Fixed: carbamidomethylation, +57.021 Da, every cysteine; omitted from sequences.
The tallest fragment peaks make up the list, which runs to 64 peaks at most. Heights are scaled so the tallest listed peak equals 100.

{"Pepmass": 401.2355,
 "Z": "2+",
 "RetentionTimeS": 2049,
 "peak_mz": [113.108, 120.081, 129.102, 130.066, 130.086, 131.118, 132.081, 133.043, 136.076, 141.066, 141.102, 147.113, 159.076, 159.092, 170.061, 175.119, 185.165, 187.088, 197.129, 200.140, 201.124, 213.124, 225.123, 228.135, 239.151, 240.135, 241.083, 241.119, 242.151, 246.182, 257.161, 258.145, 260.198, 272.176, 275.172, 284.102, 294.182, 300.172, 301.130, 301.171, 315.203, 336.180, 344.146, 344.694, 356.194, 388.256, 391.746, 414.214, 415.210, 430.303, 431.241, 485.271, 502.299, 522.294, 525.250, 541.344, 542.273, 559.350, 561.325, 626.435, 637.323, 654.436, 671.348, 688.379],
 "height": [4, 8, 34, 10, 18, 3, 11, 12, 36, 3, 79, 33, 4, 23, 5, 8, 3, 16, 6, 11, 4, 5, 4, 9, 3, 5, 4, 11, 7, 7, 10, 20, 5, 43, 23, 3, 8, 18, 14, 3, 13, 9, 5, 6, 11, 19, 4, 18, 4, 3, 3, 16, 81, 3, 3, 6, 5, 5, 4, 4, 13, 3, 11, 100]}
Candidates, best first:
1. WLGGLQK (confidence 0.80)
2. LWGGLQK (confidence 0.10)
Neutral mass: 800.456 Da
Labelled peaks for the first candidate: y1-H2O 129.102, y1-NH3 130.086, y1 147.113, immonium W 159.092, internal LGG 228.135, y2-H2O 257.161, y2-NH3 258.145, a2 272.176, y2 275.172, b2 300.172, internal GGLQ 356.194, y3 388.256, b4 414.214, y5-NH3 485.271, y5 502.299

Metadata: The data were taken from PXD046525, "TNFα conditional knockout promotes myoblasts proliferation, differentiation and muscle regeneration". Origin (species): Mus musculus. Nuclear/cytoplasmic protein kit extraction, sonication, acetone precipitation, trypsin digestion, DTT/IAA; nanoLC (EASY-nLC 1200, 25 cm C18, 90 min gradient) on Orbitrap Exploris 480 with FAIMS (-45/-65 V), DDA top-25 HCD. The protein sample was treated with trypsin for digestion. The fragmentation method was HCD, and the measurements were made on Orbitrap Exploris 480.